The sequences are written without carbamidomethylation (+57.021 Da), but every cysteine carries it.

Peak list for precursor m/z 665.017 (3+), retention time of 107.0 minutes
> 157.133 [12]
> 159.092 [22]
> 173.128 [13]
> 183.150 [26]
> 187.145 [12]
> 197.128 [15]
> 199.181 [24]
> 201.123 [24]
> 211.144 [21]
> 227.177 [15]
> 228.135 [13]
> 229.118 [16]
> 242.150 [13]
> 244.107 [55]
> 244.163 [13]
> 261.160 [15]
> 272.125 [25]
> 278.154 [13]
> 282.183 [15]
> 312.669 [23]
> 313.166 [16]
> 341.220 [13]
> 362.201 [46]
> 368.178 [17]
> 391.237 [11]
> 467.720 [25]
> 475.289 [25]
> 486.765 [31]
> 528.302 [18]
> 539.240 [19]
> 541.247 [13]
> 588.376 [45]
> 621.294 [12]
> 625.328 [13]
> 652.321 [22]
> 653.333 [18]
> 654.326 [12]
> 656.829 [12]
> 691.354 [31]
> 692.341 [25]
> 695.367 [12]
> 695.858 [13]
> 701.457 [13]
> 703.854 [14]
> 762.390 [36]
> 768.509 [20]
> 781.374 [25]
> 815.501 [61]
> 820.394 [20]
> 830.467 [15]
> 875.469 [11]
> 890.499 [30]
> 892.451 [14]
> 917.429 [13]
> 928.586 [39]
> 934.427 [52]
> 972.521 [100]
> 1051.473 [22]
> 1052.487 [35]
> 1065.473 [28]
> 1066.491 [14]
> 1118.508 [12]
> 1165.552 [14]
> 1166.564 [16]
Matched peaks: 362.20 (y3) | 475.29 (y4) | 588.38 (y5) | 701.46 (y6) | 815.50 (y7) | 928.59 (y8) | 391.24 (b3) | 621.29 (b5) | 820.39 (b7) | 934.43 (b8) | 467.72 (b8++) | 1065.47 (b9) | 211.14 (b2-NH3) | 341.22 (int LNI)
Candidates, best first:
1. KVYDDAQNMLNILISQK | almost certain
PTMs: none
Theoretical neutral mass: 1992.0350 Da
Explained intensity: 29%
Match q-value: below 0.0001
Neutral mass: 1992.029 Da
Residues whose order the peaks leave open: K1-Y3, A6-Q7, S15-K17
Probable co-eluting peptide: MVHNGIEYGDMQLICEAYHLMK (4+, m/z 663.80): 278.15 (y2) | 368.18 (b3) | 528.30 (y4) | 539.24 (b5) | 781.37 (b7) | 1051.47 (y8)

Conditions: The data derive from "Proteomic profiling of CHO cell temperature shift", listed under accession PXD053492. The sample under study is from Cricetulus griseus. Sample details: strain: CHO-K1 (monoclonal antibody producing); material: cells; medium: SFM-II; treatment: 37 °C (no shift). Enzyme used for proteolysis: trypsin. Fragment spectra were generated by HCD and measured on Orbitrap Eclipse.